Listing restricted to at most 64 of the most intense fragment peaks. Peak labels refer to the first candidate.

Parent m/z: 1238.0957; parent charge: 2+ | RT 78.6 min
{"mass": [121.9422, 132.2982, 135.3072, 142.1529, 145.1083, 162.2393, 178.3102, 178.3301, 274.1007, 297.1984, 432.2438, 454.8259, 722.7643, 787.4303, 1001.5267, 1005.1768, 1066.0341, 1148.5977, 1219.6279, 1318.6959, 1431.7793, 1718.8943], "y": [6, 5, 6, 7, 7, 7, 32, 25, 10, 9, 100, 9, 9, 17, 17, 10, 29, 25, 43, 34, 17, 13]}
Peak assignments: [(432.2438, "y4"), (787.4303, "y8"), (1001.5267, "y10 +DV"), (1148.5977, "y11 +F"), (1219.6279, "y12 +A"), (1318.6959, "y13 +V"), (1431.7793, "y14 +I"), (1718.8943, "y17 +GTE"), (1066.0341, "y21^2+"), (274.1007, "b3 +SAD")]
Proposed sequence: SADAPADEGTEIVAFDVGNAIPSTK (0.90)
Formula: C106H167N27O41
Calculated mass: 2474.1813 Da
Precursor mass error: -1.8 ppm
Matched intensity: 70%
Residues the ladder does not order: S1-D3, P5-E8, G9-E11, D16-V17, G18-I21, P22-K25

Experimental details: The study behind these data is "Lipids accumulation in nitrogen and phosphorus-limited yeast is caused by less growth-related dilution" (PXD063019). Species listed for the study: Yarrowia lipolytica and Rhodotorula toruloides. Recorded for this sample: strain: IFO0880; material: cells; method: label-free data-dependent acquisition, Orbitrap Fusion Lumos. The digestion used trypsin. How were the ions fragmented? By HCD.